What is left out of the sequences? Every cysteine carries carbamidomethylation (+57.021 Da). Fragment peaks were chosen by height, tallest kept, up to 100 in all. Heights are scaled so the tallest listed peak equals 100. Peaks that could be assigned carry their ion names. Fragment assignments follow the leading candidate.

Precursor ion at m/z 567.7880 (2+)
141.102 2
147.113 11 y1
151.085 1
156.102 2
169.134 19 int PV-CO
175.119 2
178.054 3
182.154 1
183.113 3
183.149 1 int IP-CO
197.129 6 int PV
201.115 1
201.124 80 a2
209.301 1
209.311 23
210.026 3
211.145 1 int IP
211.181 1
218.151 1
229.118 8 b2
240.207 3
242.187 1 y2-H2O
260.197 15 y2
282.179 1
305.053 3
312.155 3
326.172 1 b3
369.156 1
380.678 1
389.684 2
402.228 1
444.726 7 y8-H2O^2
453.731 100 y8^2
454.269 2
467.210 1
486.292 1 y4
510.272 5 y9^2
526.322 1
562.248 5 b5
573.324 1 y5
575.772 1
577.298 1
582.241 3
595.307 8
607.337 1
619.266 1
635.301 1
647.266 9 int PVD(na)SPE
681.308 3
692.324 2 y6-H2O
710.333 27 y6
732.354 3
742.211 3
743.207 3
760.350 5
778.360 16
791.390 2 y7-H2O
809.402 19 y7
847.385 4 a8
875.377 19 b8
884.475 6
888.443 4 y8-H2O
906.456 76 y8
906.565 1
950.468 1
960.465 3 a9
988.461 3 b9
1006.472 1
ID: DIPVDSPELK + a sodium ion in place of a proton (+21.982 Da) (site open)
Confidence in the match: 90%
Runners-up: n/a

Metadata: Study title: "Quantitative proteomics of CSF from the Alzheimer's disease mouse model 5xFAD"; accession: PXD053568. organism=Mus musculus. Sample conditions: material: cerebrospinal fluid. The sample was digested using trypsin. The peptide ions were fragmented by HCD; the mass spectrometer was Q Exactive HF.